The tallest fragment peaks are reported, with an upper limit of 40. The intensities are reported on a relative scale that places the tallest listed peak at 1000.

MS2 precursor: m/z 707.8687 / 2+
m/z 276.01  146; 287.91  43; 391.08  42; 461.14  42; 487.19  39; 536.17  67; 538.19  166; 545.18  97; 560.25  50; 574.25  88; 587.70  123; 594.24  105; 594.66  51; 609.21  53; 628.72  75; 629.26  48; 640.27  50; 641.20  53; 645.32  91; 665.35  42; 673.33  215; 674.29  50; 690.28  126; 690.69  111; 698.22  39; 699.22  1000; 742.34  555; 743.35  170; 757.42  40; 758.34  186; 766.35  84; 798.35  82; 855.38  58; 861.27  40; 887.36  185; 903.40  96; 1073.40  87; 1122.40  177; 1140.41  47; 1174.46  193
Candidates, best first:
  VPYEAIPGTPQSR	0.90
Monoisotopic mass: 1413.7252 Da; Bonds covered: 4 of 12; Protein: Outer membrane lipoprotein carrier protein LolA (HLI17_06030, A0A7Y2W454); Residues: 209-221; Neutral mass: 1413.723 Da; Order not fixed by the main ion series: V1-A5, G8-T9, P10-R13
Fragment matches: 699.22: precursor-H2O++; 742.34: y7+; 673.33: b6+; 743.35: y7+ iso1; 645.32: y6+; 855.38: y8+; 560.25: b5+; 674.29: b6+ iso1; 461.14: a4+; 487.19: y4+

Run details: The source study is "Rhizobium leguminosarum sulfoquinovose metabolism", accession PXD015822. Sample source (organism): Rhizobium cf. leguminosarum. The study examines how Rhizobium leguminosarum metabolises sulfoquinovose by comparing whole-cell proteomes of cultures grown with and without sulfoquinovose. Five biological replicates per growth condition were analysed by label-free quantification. Proteolytic enzyme: trypsin. Note that the data were acquired on LTQ Orbitrap Elite with CID fragmentation. Fragments were measured at unit resolution, so match them within 0.5 m/z.